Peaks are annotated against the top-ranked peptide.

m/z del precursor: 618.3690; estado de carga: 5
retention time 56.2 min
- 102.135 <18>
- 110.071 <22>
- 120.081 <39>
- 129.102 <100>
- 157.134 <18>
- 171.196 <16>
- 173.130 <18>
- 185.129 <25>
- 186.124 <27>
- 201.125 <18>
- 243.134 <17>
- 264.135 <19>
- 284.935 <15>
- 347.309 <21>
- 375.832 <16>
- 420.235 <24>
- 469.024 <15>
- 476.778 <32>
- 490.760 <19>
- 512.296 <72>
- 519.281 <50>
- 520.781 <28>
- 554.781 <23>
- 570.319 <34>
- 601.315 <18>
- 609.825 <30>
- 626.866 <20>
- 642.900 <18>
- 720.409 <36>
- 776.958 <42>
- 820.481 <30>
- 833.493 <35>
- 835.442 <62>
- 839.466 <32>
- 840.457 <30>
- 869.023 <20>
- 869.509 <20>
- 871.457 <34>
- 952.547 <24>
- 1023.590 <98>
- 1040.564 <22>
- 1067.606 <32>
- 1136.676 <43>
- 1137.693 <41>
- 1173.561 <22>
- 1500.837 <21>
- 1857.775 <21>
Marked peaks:
129.102,y1-H2O
520.781,b10++
570.319,b11++
626.866,b12++
720.409,y13++
776.958,y14++
833.493,y15++
869.023,y16++
1040.564,b10
Leading candidate: LGKPEISSLDVLVALLEQEGGILSPILRK (confidence 90%)
Modifications: none | Monoisotopic mass: 3086.7955 Da | Mass error: +4.2 ppm | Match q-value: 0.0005 | From protein: Chaperone protein ClpB (clpB, B2UQD4) | Protein's organism: Akkermansia muciniphila | Measured neutral mass: 3086.809 Da | Residues the ladder does not order: L1-D10, E17-K29

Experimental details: Material from Akkermansia muciniphila ATCC BAA-835 was analysed. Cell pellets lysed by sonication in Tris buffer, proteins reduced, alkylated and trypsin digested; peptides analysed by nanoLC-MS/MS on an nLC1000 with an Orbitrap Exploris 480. Experimental condition: strain: MucT (ATCC BAA-835); material: cells; medium: basal medium; treatment: vehicle control; time: 21 h. Protease: trypsin. Instrument: Orbitrap Exploris 480, HCD.